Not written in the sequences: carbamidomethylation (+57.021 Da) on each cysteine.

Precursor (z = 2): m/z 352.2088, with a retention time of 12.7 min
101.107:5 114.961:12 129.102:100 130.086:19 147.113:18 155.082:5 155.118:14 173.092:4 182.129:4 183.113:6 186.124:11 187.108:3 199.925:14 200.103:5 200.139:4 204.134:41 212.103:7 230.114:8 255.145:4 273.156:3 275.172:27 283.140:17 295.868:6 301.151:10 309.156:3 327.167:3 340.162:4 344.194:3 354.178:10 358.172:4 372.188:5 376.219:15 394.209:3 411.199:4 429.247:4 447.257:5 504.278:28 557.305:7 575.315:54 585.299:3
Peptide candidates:
#1 KAGATAGK: 99%
Chemical formula: C29H54N10O10 | Calculated mass: 702.4024 Da | Precursor mass error: +0.9 ppm | Backbone bonds with an ion: 7 of 7 | Protein match: Histone H1.3 (H1-3, P16402)
Peak labels:
mz,ion
101.107,a1
129.102,y1-H2O
130.086,y1-NH3
147.113,y1
155.082,int. AT-H2O
173.092,int. AT
182.129,b2-H2O
183.113,b2-NH3
186.124,y2-H2O
187.108,y2-NH3
200.103,int. AGA
200.139,b2
204.134,y2
212.103,int. GAT-H2O
230.114,int. GAT
275.172,y3
301.151,int. AGAT
376.219,y4
429.247,b5
447.257,y5
504.278,y6
557.305,b7
575.315,y7

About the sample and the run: Source organism: Homo sapiens. Recorded for this sample: clinical group: histologically normal; time: adult; material: CD4+ T cells; extract: basic reversed-phase peptide fractionation; method: basic reversed-phase fractionation, LTQ Orbitrap Velos; fraction: 16. Proteolysis was carried out with trypsin. The peptide ions were fragmented by HCD.